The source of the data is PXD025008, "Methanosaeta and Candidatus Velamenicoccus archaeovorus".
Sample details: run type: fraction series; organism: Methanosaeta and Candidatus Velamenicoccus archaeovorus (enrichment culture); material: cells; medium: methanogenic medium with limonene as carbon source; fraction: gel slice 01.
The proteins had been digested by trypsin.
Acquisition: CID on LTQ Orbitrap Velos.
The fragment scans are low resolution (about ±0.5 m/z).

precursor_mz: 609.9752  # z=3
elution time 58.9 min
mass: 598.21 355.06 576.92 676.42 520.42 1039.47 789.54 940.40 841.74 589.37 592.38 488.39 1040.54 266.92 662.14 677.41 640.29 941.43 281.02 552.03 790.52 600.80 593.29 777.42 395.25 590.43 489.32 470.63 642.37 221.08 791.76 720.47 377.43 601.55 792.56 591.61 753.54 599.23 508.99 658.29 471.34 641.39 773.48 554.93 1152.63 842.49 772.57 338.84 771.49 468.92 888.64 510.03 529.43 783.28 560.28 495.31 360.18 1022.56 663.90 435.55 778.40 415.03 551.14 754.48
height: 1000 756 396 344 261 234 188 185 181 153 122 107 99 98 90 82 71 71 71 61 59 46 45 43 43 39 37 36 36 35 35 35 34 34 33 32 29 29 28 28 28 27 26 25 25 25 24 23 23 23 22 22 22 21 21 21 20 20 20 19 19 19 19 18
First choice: LNDDYVGYVLSTQNVK
ID confidence: high
Formula: C81H126N20O28; Bonds covered: 9 of 15; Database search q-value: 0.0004; Stretches of unproven order: L1-V6, N14-V15
Matched peaks: y6(2+) (338.84) | y3 (360.18) | y7(2+) (395.25) | y4 (488.39) | y4+i (489.32) | b9(2+) (520.42) | y10(2+) (554.93) | b10(2+) (576.92) | y5 (589.37) | y5+i (590.43) | b12-18(2+) (662.14) | y6 (676.42) | y6+i (677.41) | b6 (720.47) | y7-18 (771.49) | y7-17 (772.57) | b7 (777.42) | b7+i (778.40) | y7 (789.54) | y7+i (790.52) | b15(2+) (841.74) | y8 (888.64) | b8 (940.40) | b8+i (941.43) | b9 (1039.47) | b9+i (1040.54) | b10 (1152.63)